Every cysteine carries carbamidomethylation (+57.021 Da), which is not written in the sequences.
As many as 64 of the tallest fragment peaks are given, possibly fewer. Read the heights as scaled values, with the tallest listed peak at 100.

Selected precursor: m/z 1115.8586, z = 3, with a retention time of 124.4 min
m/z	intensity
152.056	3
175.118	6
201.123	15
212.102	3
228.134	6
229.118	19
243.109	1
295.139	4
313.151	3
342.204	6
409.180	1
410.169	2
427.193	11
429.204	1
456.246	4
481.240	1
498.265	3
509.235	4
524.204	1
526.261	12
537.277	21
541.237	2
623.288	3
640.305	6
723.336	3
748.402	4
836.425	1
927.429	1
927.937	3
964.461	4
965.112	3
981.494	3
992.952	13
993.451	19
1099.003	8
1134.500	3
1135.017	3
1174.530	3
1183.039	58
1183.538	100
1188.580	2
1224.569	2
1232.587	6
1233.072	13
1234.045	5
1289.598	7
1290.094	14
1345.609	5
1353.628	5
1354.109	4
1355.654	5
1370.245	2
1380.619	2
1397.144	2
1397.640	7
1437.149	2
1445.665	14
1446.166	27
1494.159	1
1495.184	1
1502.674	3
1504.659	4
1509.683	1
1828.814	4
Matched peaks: y1 = 175.118 | a2 = 201.123 | internal NP = 212.102 | internal IN = 228.134 | b2 = 229.118 | internal QN = 243.109 | internal PSQ-H2O = 295.139 | internal PSQ = 313.151 | b3 = 342.204 | internal NPSQ = 427.193 | b4 = 456.246 | internal PSQNV = 526.261 | y4 = 537.277 | y6 = 723.336 | y7 = 836.425 | y16++ = 927.429 | b9-NH3 = 964.461 | b9 = 981.494 | y17++ = 992.952 | y17++ iso1 = 993.451 | y19++ = 1099.003 | y20++ = 1134.500 | y21-NH3++ = 1174.530 | y21++ = 1183.039 | y21++ iso1 = 1183.538 | y10 = 1224.569 | y22++ = 1232.587 | y23++ = 1289.598 | y23++ iso1 = 1290.094 | y11 = 1353.628 | y25++ = 1397.144 | y25++ iso1 = 1397.640 | y26-NH3++ = 1437.149 | y26++ = 1445.665 | y26++ iso1 = 1446.166 | y27-NH3++ = 1494.159 | y27++ = 1502.674
Match: DLINPSQNVPAPDMGTGEREMAWIADQYAR
Conf.: confident
Modifications: none | Elemental formula: C143H221N41O48S2 | Monoisotopic mass: 3344.5554 Da | Mass error: -0.4 ppm | Matched intensity: 82% | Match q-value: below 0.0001 | From protein: Glutamate dehydrogenase (SPO1743, Q5LSM4) | Measured neutral mass: 3344.554 Da | Order taken from the database: D1-L2, S6-Q7, P12-D13, G15-R19, M21-W23, A25-D26, Q27-A29

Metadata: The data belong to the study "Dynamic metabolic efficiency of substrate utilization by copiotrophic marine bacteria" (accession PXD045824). Species in the dataset: Alteromonas macleodii and Ruegeria pomeroyi DSS-3. Digestion of the proteins employed trypsin. Spectrometer: Orbitrap Fusion.